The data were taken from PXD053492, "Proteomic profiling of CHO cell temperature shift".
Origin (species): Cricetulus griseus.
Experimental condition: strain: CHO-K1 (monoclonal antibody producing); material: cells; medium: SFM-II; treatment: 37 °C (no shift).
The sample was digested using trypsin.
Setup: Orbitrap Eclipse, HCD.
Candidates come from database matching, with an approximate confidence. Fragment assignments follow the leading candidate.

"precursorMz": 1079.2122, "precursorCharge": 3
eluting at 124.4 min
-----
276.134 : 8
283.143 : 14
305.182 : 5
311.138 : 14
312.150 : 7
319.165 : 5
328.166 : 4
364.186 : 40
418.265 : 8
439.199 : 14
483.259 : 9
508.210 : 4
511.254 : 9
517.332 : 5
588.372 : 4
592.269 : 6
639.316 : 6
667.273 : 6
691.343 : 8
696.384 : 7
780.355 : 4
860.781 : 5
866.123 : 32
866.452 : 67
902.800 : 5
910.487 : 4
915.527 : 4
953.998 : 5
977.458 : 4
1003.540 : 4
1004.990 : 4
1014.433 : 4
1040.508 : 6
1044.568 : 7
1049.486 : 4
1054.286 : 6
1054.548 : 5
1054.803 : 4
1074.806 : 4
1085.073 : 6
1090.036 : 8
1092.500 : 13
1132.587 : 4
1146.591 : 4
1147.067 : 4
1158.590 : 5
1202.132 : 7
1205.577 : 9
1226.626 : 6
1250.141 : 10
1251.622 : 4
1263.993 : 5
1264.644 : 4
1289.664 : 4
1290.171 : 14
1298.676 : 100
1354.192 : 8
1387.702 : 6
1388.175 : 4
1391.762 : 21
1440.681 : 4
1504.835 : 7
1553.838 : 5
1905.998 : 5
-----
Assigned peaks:
y3 +TGK: 305.182
y4 +L: 418.265
y5 +V: 517.332
y6 +A: 588.372
y10: 915.527
y11 +E: 1044.568
y14 +PHI: 1391.762
y14++: 696.384
y15 +L: 1504.835
y18++ +AQ(deam)D: 910.487
y19++ +S: 953.998
y20++ +V: 1003.540
y21++ +Y: 1085.073
y22++ +F: 1158.590
b3 +SIY: 364.186
b4 +F: 511.254
b5 +Q: 639.316
y17-NH3++: 866.452
y25-H2O++: 1290.171
y26-H2O++: 1354.192
a4: 483.259
int(YFQ): 439.199
int(PPSFYV): 691.343
Ranked matches:
- SIYFQPPSFYVSAQ(deam)DLPHIENGGVAVLTGK (confidence 0.60)
- SIYFQPPSFYVSAQDLPHIENGGVAVLTGK at M+1 (confidence 0.35)
A deamidated peptide is hard to tell from a heavier isotope of the unmodified one.